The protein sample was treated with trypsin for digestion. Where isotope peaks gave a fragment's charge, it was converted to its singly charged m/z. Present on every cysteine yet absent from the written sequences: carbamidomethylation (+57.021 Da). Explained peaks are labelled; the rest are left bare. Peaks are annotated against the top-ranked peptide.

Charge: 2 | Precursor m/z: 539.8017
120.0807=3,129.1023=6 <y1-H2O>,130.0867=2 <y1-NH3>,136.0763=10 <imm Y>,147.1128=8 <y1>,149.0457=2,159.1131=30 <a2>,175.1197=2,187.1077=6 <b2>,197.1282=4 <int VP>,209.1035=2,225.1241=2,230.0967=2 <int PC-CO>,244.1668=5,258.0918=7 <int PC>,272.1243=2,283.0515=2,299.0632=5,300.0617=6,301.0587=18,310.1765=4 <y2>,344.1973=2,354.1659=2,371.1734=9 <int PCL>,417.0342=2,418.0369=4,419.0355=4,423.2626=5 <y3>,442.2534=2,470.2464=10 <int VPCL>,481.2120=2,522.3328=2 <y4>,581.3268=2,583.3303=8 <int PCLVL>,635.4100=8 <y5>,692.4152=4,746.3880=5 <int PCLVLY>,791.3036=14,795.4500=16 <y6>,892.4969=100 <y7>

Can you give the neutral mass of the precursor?
1077.589 Da, the result of (m/z minus 1.00728) times 2.

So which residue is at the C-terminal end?
Lysine, K.

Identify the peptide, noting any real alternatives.
SVPCLVLYK
Match probability: 0.99
Also possible: none

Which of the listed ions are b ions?
b2.

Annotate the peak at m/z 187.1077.
The ion observed at m/z 187.1077 is b2. It represents the first 2 residues (SV), charge 1+.

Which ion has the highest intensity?
m/z 892.4969: y7, the last 7 residues (PCLVLYK), charge 1+.